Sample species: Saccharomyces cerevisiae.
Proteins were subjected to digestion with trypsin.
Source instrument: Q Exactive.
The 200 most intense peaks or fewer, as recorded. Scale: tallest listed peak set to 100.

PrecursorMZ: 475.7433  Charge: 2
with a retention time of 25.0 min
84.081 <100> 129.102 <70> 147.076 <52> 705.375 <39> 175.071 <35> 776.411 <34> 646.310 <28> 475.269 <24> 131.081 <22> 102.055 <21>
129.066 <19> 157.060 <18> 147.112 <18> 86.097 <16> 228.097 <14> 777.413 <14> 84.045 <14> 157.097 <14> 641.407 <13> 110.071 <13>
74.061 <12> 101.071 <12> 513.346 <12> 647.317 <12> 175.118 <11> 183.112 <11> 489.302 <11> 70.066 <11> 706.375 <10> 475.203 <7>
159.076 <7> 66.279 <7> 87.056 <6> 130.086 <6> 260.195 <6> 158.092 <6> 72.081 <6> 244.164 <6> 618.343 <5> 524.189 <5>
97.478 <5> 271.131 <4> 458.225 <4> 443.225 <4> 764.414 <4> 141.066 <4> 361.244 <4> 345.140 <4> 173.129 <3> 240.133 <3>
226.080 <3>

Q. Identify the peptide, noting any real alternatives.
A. {"SSASEQTLK": 0.99}

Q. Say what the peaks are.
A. 147.112 is y1, 260.195 is y2, 361.244 is y3, 489.302 is y4, 618.343 is y5, 705.375 is y6, 776.411 is y7, 175.071 is b2, 129.102 is y1-18, 130.086 is y1-17, 157.060 is b2-18, 228.097 is b3-18, 147.076 is a2, 345.140 is internal SEQ, 74.061 is immonium T, 84.045 is immonium E-18, 84.081 is immonium K-17, 86.097 is immonium L/I, 101.071 is immonium Q, 102.055 is immonium E, 706.375 is y6 isotope, 777.413 is y7 isotope

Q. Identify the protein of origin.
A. Citrate synthase, mitochondrial (CIT1, P00890), residues 38 to 46.